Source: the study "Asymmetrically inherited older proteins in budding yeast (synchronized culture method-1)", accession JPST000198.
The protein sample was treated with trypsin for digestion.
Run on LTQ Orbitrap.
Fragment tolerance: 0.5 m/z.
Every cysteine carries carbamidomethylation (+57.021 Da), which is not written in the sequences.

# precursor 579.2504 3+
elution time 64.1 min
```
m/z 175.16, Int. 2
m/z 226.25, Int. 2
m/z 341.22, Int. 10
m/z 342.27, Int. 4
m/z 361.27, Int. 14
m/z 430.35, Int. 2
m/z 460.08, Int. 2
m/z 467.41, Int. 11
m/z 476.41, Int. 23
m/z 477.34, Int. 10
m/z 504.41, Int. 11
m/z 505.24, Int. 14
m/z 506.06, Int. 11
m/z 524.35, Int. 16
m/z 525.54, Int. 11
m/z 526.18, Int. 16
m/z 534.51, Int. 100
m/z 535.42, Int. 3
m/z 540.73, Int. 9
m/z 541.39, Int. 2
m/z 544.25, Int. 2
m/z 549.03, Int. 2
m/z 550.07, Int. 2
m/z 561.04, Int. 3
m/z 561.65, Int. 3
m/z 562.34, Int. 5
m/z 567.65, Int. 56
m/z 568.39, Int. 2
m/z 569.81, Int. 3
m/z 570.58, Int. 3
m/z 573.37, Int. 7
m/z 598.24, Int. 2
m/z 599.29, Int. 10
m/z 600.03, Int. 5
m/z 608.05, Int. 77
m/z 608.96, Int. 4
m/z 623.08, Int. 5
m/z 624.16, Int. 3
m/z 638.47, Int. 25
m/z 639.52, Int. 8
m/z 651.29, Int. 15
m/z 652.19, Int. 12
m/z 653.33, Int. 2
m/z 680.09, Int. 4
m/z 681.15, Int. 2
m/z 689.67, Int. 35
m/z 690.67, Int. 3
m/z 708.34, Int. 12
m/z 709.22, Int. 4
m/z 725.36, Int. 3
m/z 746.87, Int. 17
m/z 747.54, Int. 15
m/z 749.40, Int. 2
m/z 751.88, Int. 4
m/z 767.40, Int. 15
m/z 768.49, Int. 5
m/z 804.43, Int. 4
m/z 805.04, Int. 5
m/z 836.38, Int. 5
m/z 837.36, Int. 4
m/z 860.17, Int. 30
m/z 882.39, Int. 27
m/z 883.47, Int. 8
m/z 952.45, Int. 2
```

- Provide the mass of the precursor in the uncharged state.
  Result 1734.729 Da; calc: (m/z − 1.00728) × 3.

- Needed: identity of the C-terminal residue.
  Arginine, i.e. R.

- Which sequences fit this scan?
  1. QDDYFGKDENYWR | 0.99

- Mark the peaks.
  534.51 (y8^2), 608.05 (y9^2), 689.67 (y10^2), 882.39 (y6), 638.47 (y4), 476.41 (b8-H2O^2), 746.87 (y11^2), 524.35 (y3), 767.40 (y5), 651.29 (b5-H2O), 361.27 (y2), 505.24 (b4-NH3), 708.34 (b6-H2O), 341.22 (b3-H2O), 540.73 (b9-H2O^2), 883.47 (y6+i), 639.52 (y4+i), 836.38 (b7-H2O), 768.49 (y5+i), 804.43 (y12^2), 709.22 (b6-H2O+i), 175.16 (y1), 749.40 (y5-H2O), 952.45 (b8-NH3)